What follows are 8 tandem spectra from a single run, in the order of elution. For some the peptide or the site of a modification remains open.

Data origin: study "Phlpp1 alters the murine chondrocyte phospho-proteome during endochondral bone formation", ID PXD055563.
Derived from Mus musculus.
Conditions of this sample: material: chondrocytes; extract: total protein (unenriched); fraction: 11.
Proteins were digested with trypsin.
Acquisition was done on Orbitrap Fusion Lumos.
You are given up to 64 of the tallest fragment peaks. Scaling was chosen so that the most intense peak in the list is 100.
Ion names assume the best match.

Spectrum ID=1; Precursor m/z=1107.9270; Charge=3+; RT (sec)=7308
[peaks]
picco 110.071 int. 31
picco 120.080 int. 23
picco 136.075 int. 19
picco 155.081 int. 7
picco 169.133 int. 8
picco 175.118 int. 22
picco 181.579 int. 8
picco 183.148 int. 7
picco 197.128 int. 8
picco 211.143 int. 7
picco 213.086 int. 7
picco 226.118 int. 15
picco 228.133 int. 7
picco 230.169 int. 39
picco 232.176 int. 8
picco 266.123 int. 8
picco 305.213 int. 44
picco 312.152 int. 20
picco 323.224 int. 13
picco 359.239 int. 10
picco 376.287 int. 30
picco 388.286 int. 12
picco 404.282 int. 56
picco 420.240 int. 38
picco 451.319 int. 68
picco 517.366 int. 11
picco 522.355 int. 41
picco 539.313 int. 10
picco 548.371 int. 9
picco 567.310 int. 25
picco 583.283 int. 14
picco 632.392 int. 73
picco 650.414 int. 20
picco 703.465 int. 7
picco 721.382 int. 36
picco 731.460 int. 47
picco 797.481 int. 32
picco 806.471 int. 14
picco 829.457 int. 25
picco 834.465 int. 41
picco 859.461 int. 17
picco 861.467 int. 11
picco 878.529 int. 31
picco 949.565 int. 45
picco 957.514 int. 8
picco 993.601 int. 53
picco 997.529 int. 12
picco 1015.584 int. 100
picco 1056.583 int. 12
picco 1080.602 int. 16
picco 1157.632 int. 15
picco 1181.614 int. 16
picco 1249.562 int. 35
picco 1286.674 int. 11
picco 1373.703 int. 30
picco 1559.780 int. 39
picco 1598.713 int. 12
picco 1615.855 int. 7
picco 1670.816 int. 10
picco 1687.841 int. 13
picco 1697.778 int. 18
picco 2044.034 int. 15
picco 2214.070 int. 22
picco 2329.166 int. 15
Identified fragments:
y1: 451.319
y2: 522.355
y3: 650.414
y4: 797.481
y6: 993.601
y12: 1615.855
b1: 404.282
b2: 517.366
b3: 632.392
b4: 731.460
b5: 878.529
b6: 949.565
b7: 1080.602
b17: 2044.034
b20: 2329.166
a1: 376.287
a4: 703.465
VDP internal: 312.152
F immonium: 120.080
whole tag: 305.213
Best match: (tmtpro)-VIDVFAMPQSGTGVSVEAVDPVFQAK(tmtpro) with a sodium ion in place of a proton (+21.982 Da); the site is not settled - 90%

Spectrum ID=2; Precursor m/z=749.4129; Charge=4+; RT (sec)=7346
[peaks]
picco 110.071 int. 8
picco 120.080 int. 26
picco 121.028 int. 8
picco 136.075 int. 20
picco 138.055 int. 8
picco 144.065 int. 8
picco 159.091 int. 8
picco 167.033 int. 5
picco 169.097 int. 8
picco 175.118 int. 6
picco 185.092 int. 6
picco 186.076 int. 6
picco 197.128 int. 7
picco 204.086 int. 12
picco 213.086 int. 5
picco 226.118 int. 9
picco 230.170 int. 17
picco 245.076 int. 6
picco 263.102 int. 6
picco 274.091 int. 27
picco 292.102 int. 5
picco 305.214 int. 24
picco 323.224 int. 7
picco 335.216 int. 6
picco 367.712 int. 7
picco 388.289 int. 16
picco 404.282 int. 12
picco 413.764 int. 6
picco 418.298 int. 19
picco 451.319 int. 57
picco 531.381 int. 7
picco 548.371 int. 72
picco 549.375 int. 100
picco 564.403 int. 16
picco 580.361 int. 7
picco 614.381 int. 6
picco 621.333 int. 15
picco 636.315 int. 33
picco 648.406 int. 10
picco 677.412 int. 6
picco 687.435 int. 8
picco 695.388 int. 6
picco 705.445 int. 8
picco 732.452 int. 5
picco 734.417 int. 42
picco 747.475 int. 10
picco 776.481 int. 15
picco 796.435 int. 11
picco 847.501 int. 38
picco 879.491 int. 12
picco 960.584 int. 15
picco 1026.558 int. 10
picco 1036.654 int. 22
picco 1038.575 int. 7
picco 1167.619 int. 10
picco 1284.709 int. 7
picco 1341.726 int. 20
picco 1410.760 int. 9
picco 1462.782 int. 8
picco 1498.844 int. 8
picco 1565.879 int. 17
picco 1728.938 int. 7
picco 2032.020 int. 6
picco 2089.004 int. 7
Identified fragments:
y1: 451.319
y2: 564.403
y9: 1284.709
y12: 1565.879
y13: 1728.938
b1: 418.298
b2: 531.381
b4: 705.445
b5: 776.481
b7: 1038.575
b8: 1167.619
b16: 2032.020
b4-H2O: 687.435
F immonium: 120.080
Y immonium: 136.075
whole tag: 305.214
Best match: (tmtpro)-LLSSAFDEVYPALPSDVQTAIK(tmtpro) and a sodium ion in place of a proton (+21.982 Da), position not fixed by the fragments - 90%

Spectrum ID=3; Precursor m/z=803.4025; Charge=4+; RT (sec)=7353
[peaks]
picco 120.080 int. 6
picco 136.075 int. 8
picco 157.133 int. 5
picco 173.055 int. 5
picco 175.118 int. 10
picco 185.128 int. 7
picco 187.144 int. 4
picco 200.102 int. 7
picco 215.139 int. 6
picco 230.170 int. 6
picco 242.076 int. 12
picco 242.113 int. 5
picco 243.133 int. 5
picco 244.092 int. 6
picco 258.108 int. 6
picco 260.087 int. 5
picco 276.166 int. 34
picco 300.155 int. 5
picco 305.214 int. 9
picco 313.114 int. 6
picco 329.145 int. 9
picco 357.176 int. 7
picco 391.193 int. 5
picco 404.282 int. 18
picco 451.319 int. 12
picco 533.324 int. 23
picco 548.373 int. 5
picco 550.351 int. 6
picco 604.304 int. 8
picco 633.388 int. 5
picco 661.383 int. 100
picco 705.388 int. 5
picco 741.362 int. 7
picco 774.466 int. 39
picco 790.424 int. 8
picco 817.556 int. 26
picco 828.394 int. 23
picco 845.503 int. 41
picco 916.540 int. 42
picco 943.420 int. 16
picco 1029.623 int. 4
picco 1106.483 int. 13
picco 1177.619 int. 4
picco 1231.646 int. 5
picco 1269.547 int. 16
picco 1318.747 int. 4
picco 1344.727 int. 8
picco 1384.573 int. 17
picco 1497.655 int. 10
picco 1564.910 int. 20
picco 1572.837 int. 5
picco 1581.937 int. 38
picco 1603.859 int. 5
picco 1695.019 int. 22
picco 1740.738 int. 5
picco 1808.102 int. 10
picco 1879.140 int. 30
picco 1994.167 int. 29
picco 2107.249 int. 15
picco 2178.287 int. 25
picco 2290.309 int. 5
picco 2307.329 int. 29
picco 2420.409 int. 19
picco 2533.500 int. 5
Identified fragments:
y1: 175.118
y2: 276.166
y3: 391.193
y5: 604.304
y6: 741.362
y7: 828.394
y8: 943.420
y9: 1106.483
y10: 1269.547
y11: 1384.573
y12: 1497.655
y14: 1740.738
b1: 404.282
b2: 533.324
b3: 661.383
b4: 774.466
b5: 845.503
b6: 916.540
b7: 1029.623
a3: 633.388
IA-CO internal: 157.133
IA internal: 185.128
AQ internal: 200.102
EL-CO internal: 215.139
EL internal: 243.133
NE internal: 244.092
EQ internal: 258.108
AQE internal: 329.145
ELN internal: 357.176
Y immonium: 136.075
whole tag: 305.214
Best match: (tmtpro)-VEQIAAIAQELNELDYYDSHNVN(deam)TR - 95% or (tmtpro)-VEQIAAIAQELNELDYYDSHN(deam)VNTR - 5%
Calculated mass: 3209.5801 Da
Mass error: +0.2 ppm
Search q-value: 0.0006
Order taken from the database: A8-L11, N12-E13, N21-V22

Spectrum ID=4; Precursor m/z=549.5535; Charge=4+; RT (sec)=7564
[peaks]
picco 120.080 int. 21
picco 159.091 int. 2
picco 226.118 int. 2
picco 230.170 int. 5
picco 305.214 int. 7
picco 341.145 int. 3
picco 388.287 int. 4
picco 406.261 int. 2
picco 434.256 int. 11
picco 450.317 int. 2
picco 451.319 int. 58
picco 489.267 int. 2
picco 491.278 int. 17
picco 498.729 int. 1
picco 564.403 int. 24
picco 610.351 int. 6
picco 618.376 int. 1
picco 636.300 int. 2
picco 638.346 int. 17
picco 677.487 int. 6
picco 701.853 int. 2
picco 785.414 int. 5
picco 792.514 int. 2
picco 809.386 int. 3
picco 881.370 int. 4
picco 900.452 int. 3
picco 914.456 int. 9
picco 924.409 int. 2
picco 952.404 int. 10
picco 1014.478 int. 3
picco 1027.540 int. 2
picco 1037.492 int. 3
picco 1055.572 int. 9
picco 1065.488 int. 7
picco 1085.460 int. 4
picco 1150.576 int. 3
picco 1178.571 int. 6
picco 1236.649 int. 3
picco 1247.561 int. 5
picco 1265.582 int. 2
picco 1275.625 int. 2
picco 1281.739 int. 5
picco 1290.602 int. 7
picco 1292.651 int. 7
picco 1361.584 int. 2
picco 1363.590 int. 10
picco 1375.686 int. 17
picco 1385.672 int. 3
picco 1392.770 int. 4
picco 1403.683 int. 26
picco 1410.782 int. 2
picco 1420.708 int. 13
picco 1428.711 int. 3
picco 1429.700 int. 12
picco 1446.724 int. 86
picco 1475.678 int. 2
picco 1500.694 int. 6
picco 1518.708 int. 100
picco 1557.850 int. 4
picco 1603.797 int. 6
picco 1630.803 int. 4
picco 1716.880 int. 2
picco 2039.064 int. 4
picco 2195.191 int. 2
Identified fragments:
y1: 451.319
y2: 564.403
y3: 677.487
y4: 792.514
y9: 1410.782
y10: 1557.850
b1: 434.256
b2: 491.278
b3: 638.346
b4: 785.414
b5: 952.404
b6: 1065.488
b7: 1178.571
b8: 1275.625
b9: 1403.683
b10: 1518.708
y9-H2O: 1392.770
b9-H2O: 1385.672
b10-H2O: 1500.694
a1: 406.261
a3: 610.351
a5: 924.409
a6: 1037.492
a7: 1150.576
a9: 1375.686
parent: 2195.191
PQ internal: 226.118
PQD internal: 341.145
F immonium: 120.080
whole tag: 305.214
Best match: (tmtpro)-EGFFELIPQDLIK(tmtpro), carrying a calcium ion in place of two protons (+37.947 Da) at an undetermined site - 90%

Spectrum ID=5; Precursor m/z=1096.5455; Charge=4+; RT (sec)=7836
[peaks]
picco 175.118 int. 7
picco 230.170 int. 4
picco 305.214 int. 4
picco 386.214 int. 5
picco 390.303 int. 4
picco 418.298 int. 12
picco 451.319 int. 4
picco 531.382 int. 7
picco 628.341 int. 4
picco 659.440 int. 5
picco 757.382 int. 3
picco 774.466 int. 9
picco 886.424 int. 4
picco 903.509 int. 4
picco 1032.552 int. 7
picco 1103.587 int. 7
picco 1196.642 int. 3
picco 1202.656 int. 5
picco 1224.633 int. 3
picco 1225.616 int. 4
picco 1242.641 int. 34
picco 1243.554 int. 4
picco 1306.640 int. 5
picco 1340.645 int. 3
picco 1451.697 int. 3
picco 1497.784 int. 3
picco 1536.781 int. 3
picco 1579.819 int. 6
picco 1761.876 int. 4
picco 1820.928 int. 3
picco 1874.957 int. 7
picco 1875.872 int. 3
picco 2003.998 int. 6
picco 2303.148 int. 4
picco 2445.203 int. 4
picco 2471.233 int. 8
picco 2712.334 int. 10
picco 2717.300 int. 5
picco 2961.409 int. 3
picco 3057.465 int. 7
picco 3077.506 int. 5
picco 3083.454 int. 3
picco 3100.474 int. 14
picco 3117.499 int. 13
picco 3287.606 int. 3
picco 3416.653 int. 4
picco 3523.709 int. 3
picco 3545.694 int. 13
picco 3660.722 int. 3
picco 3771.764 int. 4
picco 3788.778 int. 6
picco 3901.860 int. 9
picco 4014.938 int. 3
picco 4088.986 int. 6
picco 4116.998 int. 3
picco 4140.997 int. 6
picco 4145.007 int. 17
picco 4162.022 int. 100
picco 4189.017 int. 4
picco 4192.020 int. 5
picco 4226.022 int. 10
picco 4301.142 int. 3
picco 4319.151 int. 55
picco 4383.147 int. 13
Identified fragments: none
Best match: none found

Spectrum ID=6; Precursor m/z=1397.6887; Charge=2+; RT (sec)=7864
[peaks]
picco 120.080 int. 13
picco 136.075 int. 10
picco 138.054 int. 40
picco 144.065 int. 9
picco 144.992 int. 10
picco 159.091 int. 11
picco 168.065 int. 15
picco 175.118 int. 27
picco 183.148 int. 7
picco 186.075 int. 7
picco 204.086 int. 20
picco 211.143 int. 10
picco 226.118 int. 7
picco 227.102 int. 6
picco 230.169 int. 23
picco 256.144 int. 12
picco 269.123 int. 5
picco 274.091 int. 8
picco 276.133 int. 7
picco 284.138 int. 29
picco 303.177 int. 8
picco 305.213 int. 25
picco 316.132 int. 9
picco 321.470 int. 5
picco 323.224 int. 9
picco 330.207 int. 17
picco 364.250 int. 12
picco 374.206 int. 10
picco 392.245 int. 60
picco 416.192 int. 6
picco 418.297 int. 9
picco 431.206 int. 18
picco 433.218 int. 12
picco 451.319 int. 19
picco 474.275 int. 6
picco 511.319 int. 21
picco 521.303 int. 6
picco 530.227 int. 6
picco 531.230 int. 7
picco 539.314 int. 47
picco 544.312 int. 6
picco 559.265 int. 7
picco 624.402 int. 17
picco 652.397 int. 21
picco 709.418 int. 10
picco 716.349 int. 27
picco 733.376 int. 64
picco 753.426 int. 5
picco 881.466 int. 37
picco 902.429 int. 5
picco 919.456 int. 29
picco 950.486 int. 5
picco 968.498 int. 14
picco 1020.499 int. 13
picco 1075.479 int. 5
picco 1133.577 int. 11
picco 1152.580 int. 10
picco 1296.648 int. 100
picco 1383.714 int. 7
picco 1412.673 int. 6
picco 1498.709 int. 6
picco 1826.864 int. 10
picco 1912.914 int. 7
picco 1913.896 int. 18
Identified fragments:
y1: 175.118
y2: 303.177
y5: 733.376
y6: 919.456
y7: 1020.499
y8: 1133.577
y9: 1296.648
y15: 1912.914
b1: 392.245
b2: 539.314
b3: 652.397
b4: 709.418
b6: 881.466
b7: 968.498
b9: 1152.580
y3-NH3: 433.218
y5-NH3: 716.349
y6-NH3: 902.429
b2-H2O: 521.303
b7-H2O: 950.486
a1: 364.250
a2: 511.319
a3: 624.402
WP-CO internal: 256.144
FQ internal: 276.133
WP internal: 284.138
PSM internal: 316.132
PWF internal: 431.206
PSMVD internal: 530.227
PWFQ internal: 559.265
F immonium: 120.080
Y immonium: 136.075
W immonium: 159.091
whole tag: 305.213
PSMVD internal iso1: 531.230
Best match: (tmtpro)-SFLGGDSPSMVDYLTWPWFQR selected as M+1 - 99%
Calculated mass: 2792.3593 Da
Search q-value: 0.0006
Order taken from the database: G5-D6, P8-S9, M10-D12, P17-F19

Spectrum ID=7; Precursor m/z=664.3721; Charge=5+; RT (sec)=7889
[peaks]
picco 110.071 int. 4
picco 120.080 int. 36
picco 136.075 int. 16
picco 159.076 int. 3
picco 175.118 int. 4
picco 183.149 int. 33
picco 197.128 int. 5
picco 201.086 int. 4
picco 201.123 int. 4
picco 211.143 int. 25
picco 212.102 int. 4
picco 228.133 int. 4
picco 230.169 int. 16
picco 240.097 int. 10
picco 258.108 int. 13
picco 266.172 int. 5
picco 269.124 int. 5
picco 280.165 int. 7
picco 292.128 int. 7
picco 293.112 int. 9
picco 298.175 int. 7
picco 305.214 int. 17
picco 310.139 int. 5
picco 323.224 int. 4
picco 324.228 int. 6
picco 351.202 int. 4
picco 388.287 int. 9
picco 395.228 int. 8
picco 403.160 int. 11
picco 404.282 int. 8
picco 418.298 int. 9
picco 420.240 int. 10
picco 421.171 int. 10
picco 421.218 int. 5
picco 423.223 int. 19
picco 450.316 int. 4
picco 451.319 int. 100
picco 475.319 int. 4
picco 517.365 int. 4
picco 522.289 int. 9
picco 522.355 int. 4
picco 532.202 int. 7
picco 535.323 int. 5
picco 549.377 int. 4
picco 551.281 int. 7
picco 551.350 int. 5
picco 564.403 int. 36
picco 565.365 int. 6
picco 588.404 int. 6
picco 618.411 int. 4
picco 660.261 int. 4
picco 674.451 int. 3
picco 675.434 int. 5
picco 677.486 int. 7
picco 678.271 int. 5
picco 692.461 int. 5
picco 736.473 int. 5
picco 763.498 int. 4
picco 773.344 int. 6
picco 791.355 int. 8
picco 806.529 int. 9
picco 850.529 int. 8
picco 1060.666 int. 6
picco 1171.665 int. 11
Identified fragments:
y1: 451.319
y2: 564.403
y3: 692.461
y4: 763.498
y5: 850.529
y7: 1060.666
b2: 258.108
b3: 421.171
b5: 678.271
b6: 791.355
y3-H2O: 674.451
y3-NH3: 675.434
b2-H2O: 240.097
b3-H2O: 403.160
b4-H2O: 532.202
b5-H2O: 660.261
b6-H2O: 773.344
GT internal: 159.076
PI-CO internal: 183.149
AE internal: 201.086
TV internal: 201.123
PI internal: 211.143
VQ internal: 228.133
PIS-H2O internal: 280.165
QY internal: 292.128
YE internal: 293.112
PIS internal: 298.175
PII internal: 324.228
F immonium: 120.080
Y immonium: 136.075
whole tag: 305.214
Best match: EQYEQILAFVQGTVAEGAPIIPISAQLK(tmtpro) - 90%
Calculated mass: 3316.8243 Da
Mass error: -0.1 ppm
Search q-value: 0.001
Order taken from the database: E1-Q2, E4-Q5, L7-I21, P22-I23

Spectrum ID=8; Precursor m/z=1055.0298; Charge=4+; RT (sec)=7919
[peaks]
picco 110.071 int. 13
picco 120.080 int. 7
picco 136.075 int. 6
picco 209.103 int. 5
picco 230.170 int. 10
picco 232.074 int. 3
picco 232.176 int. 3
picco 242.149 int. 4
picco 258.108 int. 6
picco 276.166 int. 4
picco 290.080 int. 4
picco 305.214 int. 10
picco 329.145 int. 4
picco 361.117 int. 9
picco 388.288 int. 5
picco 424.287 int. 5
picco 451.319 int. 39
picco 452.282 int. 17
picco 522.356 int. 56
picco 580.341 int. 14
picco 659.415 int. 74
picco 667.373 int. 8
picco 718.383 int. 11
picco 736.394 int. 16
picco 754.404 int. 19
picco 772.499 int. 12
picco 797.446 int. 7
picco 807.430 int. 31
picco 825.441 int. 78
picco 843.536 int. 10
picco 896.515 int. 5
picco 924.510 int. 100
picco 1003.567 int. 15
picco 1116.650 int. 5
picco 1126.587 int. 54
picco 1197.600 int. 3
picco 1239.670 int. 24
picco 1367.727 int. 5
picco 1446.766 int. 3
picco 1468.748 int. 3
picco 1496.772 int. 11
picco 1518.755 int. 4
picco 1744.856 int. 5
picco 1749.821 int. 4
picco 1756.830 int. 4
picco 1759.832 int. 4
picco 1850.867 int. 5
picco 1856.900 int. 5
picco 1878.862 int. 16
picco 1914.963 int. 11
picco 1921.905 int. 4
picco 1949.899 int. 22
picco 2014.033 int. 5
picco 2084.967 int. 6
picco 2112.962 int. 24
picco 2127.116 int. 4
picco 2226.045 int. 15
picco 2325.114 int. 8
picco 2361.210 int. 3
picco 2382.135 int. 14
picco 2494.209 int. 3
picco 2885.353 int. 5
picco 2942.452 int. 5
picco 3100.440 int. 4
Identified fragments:
y1: 451.319
y2: 522.356
y3: 659.415
y4: 772.499
y5: 843.536
y6: 1003.567
y7: 1116.650
y10: 1446.766
b1: 452.282
b2: 580.341
b3: 667.373
b4: 754.404
b5: 825.441
b6: 924.510
b8: 1126.587
b9: 1239.670
b10: 1367.727
b11: 1518.755
b13: 1749.821
b14: 1878.862
b15: 1949.899
b16: 2112.962
b17: 2226.045
b18: 2325.114
b19: 2382.135
b4-H2O: 736.394
b5-H2O: 807.430
a1: 424.287
a5: 797.446
a6: 896.515
a14: 1850.867
a15: 1921.905
a16: 2084.967
HA internal: 209.103
AC(cam) internal: 232.074
LQ internal: 242.149
C(cam)E internal: 290.080
AC(cam)E internal: 361.117
H immonium: 110.071
F immonium: 120.080
Y immonium: 136.075
whole tag: 305.214
Best match: (tmtpro)-FQSSAVMALQEAC(cam)EAYLVGLFEDTNLC(cam)AIHAK(tmtpro) and a sodium ion in place of a proton (+21.982 Da), position not fixed by the fragments - 90%